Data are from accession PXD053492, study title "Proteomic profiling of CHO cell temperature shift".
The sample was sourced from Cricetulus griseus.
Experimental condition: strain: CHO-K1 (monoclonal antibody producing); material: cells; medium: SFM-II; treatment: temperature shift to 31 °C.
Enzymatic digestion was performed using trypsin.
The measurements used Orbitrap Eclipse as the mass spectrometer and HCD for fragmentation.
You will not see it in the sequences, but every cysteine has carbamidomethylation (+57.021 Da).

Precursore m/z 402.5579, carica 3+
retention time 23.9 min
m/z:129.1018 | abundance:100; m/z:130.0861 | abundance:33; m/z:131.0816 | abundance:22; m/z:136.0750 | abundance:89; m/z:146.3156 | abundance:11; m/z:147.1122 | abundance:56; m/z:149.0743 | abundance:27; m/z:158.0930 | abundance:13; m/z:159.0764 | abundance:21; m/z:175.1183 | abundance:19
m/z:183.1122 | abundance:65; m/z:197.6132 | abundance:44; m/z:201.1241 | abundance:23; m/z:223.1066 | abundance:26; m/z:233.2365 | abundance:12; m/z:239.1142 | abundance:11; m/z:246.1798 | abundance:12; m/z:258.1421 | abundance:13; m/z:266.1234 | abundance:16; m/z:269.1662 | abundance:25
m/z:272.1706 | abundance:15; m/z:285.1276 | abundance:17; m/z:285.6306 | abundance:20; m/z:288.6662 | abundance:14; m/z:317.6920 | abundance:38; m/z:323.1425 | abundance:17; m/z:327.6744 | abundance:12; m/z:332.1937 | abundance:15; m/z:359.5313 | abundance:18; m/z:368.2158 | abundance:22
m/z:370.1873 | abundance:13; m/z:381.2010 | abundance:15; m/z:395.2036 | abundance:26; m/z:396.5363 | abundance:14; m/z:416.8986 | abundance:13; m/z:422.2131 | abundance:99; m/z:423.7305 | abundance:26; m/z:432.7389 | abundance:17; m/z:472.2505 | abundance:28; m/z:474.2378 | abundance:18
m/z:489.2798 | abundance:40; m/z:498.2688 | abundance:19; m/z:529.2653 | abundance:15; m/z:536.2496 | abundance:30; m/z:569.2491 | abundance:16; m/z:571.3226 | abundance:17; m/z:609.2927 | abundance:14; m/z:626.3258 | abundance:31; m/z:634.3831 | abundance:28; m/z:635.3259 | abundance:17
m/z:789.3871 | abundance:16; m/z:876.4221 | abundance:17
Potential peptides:
#1 EVIETPHKPR - 99%
Theoretical neutral mass: 1204.6564 Da; Precursor neutral mass: 1204.652 Da; Order taken from the database: E1-V2, H7-K8
Peaks accounted for:
m/z:129.1018 | abundance:100 | assignment:?; m/z:130.0861 | abundance:33 | assignment:?; m/z:131.0816 | abundance:22 | assignment:?; m/z:136.0750 | abundance:89 | assignment:?; m/z:146.3156 | abundance:11 | assignment:?; m/z:147.1122 | abundance:56 | assignment:?; m/z:149.0743 | abundance:27 | assignment:?; m/z:158.0930 | abundance:13 | assignment:y1-NH3; m/z:159.0764 | abundance:21 | assignment:?; m/z:175.1183 | abundance:19 | assignment:y1
m/z:183.1122 | abundance:65 | assignment:?; m/z:197.6132 | abundance:44 | assignment:?; m/z:201.1241 | abundance:23 | assignment:a2; m/z:223.1066 | abundance:26 | assignment:?; m/z:233.2365 | abundance:12 | assignment:?; m/z:239.1142 | abundance:11 | assignment:?; m/z:246.1798 | abundance:12 | assignment:?; m/z:258.1421 | abundance:13 | assignment:?; m/z:266.1234 | abundance:16 | assignment:?; m/z:269.1662 | abundance:25 | assignment:y4^2
m/z:272.1706 | abundance:15 | assignment:y2; m/z:285.1276 | abundance:17 | assignment:?; m/z:285.6306 | abundance:20 | assignment:?; m/z:288.6662 | abundance:14 | assignment:?; m/z:317.6920 | abundance:38 | assignment:y5^2; m/z:323.1425 | abundance:17 | assignment:?; m/z:327.6744 | abundance:12 | assignment:?; m/z:332.1937 | abundance:15 | assignment:?; m/z:359.5313 | abundance:18 | assignment:?; m/z:368.2158 | abundance:22 | assignment:y6^2
m/z:370.1873 | abundance:13 | assignment:?; m/z:381.2010 | abundance:15 | assignment:?; m/z:395.2036 | abundance:26 | assignment:?; m/z:396.5363 | abundance:14 | assignment:?; m/z:416.8986 | abundance:13 | assignment:?; m/z:422.2131 | abundance:99 | assignment:?; m/z:423.7305 | abundance:26 | assignment:y7-H2O^2; m/z:432.7389 | abundance:17 | assignment:y7^2; m/z:472.2505 | abundance:28 | assignment:?; m/z:474.2378 | abundance:18 | assignment:?
m/z:489.2798 | abundance:40 | assignment:y8^2; m/z:498.2688 | abundance:19 | assignment:?; m/z:529.2653 | abundance:15 | assignment:?; m/z:536.2496 | abundance:30 | assignment:?; m/z:569.2491 | abundance:16 | assignment:?; m/z:571.3226 | abundance:17 | assignment:?; m/z:609.2927 | abundance:14 | assignment:?; m/z:626.3258 | abundance:31 | assignment:?; m/z:634.3831 | abundance:28 | assignment:y5; m/z:635.3259 | abundance:17 | assignment:?
m/z:789.3871 | abundance:16 | assignment:?; m/z:876.4221 | abundance:17 | assignment:?
Another precursor seems to contribute: MQASYQDHVK [z=3] - y1 147.1122, y2 246.1798, y4 498.2688, y5 626.3258, y6 789.3871, y7 876.4221